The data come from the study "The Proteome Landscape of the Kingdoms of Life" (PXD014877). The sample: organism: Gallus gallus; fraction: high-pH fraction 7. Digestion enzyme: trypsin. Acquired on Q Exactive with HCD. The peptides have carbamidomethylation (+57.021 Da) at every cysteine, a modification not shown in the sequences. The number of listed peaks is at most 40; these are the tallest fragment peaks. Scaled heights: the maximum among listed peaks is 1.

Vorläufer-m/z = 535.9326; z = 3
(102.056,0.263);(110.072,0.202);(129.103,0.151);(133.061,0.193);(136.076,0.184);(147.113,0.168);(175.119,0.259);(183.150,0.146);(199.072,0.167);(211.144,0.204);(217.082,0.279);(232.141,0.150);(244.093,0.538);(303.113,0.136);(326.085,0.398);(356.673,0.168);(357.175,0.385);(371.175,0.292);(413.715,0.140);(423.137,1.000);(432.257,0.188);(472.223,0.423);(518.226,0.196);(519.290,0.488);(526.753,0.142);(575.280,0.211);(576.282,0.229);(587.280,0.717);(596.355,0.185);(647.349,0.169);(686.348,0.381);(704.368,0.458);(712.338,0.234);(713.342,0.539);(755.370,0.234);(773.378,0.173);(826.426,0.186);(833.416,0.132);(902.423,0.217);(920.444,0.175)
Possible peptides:
1. RTEAEVSEGQSSAVR (prob. 0.99)
Mods: none | Error: +0.3 ppm | Matched intensity: 35% | Backbone bonds with an ion: 8 of 14 | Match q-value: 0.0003 | Protein match: RNA-binding protein 34 (RBM34, A0A8V0Y6A1) | Observed mass: 1604.776 Da
Peak annotations:
102.056,imm(E)
175.119,y1
432.257,y4
519.290,y5
587.280,b5
647.349,y6
686.348,b6
704.368,y7
755.370,b7-18
773.378,b7
833.416,y8
902.423,b8
920.444,y9